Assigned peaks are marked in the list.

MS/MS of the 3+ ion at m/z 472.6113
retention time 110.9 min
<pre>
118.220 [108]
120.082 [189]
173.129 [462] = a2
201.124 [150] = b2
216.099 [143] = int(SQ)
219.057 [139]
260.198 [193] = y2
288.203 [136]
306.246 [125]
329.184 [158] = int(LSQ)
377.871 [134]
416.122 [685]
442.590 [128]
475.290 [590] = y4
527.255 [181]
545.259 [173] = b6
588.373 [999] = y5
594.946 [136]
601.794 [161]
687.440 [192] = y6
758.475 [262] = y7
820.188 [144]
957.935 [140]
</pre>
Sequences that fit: {"TVESGALAVLSQLK": "99%"}
Calculated monoisotopic mass: 1414.8031 Da; Explained intensity: 58%; Backbone bonds with an ion: 7 of 13; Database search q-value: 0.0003; Source protein: Immunoglobulin superfamily containing leucine-rich repeat protein 2 (Islr2, Q5RKR3); Organism: Mus musculus; Observed mass: 1414.812 Da; Residues the ladder does not order: T1-V2, E3-A6, S11-Q12, L13-K14

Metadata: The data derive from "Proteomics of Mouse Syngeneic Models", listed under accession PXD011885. The sample analysed here came from Mus musculus. Lysis in 100 mM sodium carbonate; 20,000 g pellet as membrane fraction solubilised in RIPA; FASP digestion with trypsin/LysC; nano-LC C18 EASY-Spray column on Q Exactive, label-free (LFQ). Recorded for this sample: strain: F9; tumor type: teratocarcinoma; extract: membrane-enriched fraction. The digest was prepared with trypsin. Instrument used: Q Exactive. Fragmentation used: HCD.